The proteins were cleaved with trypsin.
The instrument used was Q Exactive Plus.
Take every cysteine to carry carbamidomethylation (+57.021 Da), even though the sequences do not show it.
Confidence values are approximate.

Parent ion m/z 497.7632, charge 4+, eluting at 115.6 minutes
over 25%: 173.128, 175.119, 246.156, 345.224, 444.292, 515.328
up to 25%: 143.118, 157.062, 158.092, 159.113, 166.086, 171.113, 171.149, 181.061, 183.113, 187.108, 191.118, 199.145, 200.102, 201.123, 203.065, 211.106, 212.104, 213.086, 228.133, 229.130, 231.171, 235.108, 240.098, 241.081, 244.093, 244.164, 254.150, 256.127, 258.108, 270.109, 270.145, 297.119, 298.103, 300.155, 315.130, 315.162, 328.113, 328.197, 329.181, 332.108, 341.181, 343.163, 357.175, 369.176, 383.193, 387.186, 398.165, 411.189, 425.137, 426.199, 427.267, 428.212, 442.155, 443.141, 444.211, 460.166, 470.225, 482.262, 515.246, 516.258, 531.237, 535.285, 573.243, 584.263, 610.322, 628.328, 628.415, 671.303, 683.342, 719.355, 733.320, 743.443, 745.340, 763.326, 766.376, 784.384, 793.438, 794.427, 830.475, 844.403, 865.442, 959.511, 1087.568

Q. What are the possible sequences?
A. TVQDALSSVQESDIAVVAR [0.99]

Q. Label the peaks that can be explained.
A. 143.118 AV-28 internal | 158.092 y1-17 | 159.113 SV-28 internal | 171.113 AV internal | 171.149 VV-28 internal | 173.128 a2 | 175.119 y1 | 183.113 b2-18 | 187.108 SV internal | 199.145 VV internal | 201.123 b2 | 203.065 SD internal | 228.133 VQ internal | 229.130 y2-17 | 240.098 QE-18 internal | 244.093 QD internal | 246.156 y2 | 258.108 QE internal | 300.155 DAL internal | 315.130 QDA internal | 328.197 y3-17 | 329.181 b3 | 332.108 ESD internal | 343.163 VQD internal | 345.224 y3 | 357.175 VQE internal | 387.186 DALS internal | 426.199 b4-18 | 427.267 y4-17 | 428.212 QDAL internal | 444.211 b4 | 444.292 y4 | 460.166 QESD internal | 515.246 b5 | 515.328 y5 | 535.285 y10-18(2+) | 610.322 b6-18 | 628.328 b6 | 628.415 y6 | 743.443 y7 | 784.384 b8-18 | 830.475 y8 | 959.511 y9 | 1087.568 y10

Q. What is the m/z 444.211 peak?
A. The m/z 444.211 peak is b4, meaning the first 4 residues (TVQD), charge 1+.

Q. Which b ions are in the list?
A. b2, b3, b4, b5 and b6.